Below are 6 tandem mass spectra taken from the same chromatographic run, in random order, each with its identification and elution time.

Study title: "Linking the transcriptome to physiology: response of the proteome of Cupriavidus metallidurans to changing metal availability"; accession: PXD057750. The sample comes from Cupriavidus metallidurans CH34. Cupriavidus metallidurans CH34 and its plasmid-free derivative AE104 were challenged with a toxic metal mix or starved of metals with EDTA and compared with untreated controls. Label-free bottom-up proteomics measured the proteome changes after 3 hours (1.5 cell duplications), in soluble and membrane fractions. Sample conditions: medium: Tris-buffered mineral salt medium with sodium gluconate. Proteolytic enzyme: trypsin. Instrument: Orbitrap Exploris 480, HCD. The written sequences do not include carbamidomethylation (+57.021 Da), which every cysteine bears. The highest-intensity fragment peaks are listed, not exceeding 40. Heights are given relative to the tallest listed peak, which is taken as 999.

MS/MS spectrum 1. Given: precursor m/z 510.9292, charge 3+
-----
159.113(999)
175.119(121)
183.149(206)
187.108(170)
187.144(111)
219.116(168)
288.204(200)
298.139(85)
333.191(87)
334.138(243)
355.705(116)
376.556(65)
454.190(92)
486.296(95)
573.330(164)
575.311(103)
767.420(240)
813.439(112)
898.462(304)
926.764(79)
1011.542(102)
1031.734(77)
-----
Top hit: SVDAFLMGHSTLPR
Estimated probability: 0.99
Not ruled out: none
Ions assigned:
y1	175.119
y4	486.296
y5	573.330
y6(2+)	355.705
y7	767.420
y8	898.462
y9	1011.542
b2	187.108
a2	159.113
internal-DAF	334.138
tR = 86.1 min

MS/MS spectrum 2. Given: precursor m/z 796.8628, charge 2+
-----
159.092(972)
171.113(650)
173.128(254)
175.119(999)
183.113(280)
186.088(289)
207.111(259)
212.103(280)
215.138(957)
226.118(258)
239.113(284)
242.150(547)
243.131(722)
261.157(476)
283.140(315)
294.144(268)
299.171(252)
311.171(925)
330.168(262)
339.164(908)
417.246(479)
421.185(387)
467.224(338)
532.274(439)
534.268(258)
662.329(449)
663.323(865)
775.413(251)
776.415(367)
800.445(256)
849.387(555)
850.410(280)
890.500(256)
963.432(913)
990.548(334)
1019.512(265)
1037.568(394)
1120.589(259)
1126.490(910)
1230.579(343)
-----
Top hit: [Gln->pyro-Glu]-QNIQYNWMDLER
Estimated probability: 0.98
Not ruled out: none
Ions assigned:
y1	175.119
y3	417.246
y4	532.274
y5	663.323
y6	849.387
y7	963.432
y8	1126.490
b3	339.164
b4	467.224
a3	311.171
internal-LE-CO	215.138
internal-IQ	242.150
internal-LE	243.131
immonium W	159.092
tR = 118.8 min

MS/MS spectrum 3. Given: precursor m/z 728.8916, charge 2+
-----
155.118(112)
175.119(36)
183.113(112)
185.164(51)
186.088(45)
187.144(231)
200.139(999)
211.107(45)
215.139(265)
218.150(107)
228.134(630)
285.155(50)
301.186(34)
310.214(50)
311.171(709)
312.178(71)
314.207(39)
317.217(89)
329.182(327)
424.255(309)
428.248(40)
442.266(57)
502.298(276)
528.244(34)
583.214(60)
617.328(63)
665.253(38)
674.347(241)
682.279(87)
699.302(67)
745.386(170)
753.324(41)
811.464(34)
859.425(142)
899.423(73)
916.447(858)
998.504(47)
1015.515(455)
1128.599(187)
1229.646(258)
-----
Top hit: NITLVGNAGDGQVAK
Estimated probability: 0.99
Not ruled out: none
Ions assigned:
y2	218.150
y3	317.217
y5	502.298
y6	617.328
y7	674.347
y8	745.386
y9	859.425
y10	916.447
y11	1015.515
y12	1128.599
y13	1229.646
b2	228.134
b3	329.182
b4	442.266
y4-NH3	428.248
y10-NH3	899.423
b2-NH3	211.107
b3-H2O	311.171
b4-H2O	424.255
a2	200.139
a3	301.186
internal-NA	186.088
internal-IT-CO	187.144
internal-IT	215.139
internal-GQV	285.155
internal-TLV	314.207
tR = 54.3 min

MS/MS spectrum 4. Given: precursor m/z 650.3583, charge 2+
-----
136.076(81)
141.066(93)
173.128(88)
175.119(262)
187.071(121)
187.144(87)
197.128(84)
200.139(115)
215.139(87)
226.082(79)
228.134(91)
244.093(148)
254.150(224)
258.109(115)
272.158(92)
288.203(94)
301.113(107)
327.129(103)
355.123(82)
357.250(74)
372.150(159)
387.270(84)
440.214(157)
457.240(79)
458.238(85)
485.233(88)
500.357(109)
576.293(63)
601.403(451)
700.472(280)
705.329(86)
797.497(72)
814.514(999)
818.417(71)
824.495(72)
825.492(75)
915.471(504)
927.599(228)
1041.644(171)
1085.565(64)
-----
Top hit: LTGLPLEACIGR
Estimated probability: 0.99
Not ruled out: none
Ions assigned:
y1	175.119
y5	576.293
y6	705.329
y7	818.417
y8	915.471
y8(2+)	458.238
y10	1085.565
b2	215.139
b3	272.158
b2-H2O	197.128
b3-H2O	254.150
a2	187.144
Likely co-fragmented peptide: AGENINVTLVLR, charge 2, m/z 649.87; its peaks: b3 258.109, y2 288.203, b4 372.150, y3 387.270, b5 485.233, y4 500.357, y5 601.403, y6 700.472, y7 814.514, y8 927.599, y9 1041.644
tR = 94.1 min

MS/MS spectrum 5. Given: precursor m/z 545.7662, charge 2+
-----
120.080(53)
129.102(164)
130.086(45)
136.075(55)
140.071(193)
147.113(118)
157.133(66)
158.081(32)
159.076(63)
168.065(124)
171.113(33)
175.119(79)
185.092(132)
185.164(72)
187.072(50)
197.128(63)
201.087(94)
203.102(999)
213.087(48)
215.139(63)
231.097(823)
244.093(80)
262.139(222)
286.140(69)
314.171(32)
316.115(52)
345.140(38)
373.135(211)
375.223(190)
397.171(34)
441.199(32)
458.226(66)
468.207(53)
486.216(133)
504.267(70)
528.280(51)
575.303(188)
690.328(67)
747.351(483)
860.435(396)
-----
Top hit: TEIGDAEIDK
Estimated probability: 0.99
Not ruled out: none
Ions assigned:
y1	147.113
y2	262.139
y3	375.223
y4	504.267
y5	575.303
y6	690.328
y7	747.351
y8	860.435
b2	231.097
y1-H2O	129.102
y1-NH3	130.086
b2-H2O	213.087
a2	203.102
internal-DA-CO	159.076
internal-IG	171.113
internal-DA	187.072
internal-AE	201.087
internal-GDA	244.093
internal-IGD	286.140
internal-AEI	314.171
internal-DAE	316.115
internal-GDAE	373.135
tR = 34.6 min

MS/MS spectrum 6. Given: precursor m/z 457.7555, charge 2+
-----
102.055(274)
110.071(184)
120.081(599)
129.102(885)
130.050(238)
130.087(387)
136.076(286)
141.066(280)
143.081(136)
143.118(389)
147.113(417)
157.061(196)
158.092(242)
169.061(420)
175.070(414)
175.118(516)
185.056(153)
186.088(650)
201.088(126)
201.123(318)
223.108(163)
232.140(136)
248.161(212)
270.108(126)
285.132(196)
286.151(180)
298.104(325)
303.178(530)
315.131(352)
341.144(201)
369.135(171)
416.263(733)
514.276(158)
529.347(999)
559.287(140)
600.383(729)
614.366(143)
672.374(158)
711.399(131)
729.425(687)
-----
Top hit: ANEALLAGR
Estimated probability: 0.99
Not ruled out: none
Ions assigned:
y1	175.118
y2	232.140
y3	303.178
y4	416.263
y5	529.347
y6	600.383
y7	729.425
b2	186.088
b3	315.131
y3-NH3	286.151
b2-NH3	169.061
b3-NH3	298.104
b4-NH3	369.135
a2	158.092
internal-EA	201.088
immonium E	102.055
tR = 33.4 min